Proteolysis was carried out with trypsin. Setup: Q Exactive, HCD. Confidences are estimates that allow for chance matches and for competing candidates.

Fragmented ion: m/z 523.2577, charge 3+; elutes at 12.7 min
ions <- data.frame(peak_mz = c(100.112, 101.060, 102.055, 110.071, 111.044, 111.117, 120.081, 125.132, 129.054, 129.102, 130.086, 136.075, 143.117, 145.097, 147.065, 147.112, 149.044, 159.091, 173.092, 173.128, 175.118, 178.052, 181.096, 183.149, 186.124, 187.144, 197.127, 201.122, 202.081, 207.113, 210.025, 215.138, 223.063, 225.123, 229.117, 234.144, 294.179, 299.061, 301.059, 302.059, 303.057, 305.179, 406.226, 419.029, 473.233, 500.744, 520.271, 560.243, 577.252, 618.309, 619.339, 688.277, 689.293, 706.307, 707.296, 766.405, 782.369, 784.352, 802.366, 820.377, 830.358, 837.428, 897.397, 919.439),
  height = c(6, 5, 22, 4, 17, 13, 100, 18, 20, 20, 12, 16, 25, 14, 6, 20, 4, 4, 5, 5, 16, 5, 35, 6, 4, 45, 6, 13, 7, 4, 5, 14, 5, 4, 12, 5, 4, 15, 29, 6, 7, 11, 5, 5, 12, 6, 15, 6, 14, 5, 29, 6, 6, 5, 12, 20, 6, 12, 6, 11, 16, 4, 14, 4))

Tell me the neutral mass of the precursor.
Neutral mass: 1566.751 Da; formula: (m/z − 1.00728) × 3.

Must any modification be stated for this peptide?
No, nothing to report.

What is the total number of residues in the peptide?
It contains 15 residues.

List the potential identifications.
TASNVEEAFVNTASK (99%)

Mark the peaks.
120.081 [imm. F], 619.339 [y6], 102.055 [imm. E], 129.102 [y1-H2O], 766.405 [y7], 147.112 [y1], 520.271 [y5], 145.097 [a2], 130.086 [y1-NH3], 784.352 [b8-H2O], 473.233 [b5], 305.179 [y3], 234.144 [y2], 173.092 [b2], 406.226 [y4]

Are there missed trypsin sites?
There are none.

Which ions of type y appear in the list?
y1, y2, y3, y4, y5, y6 and y7.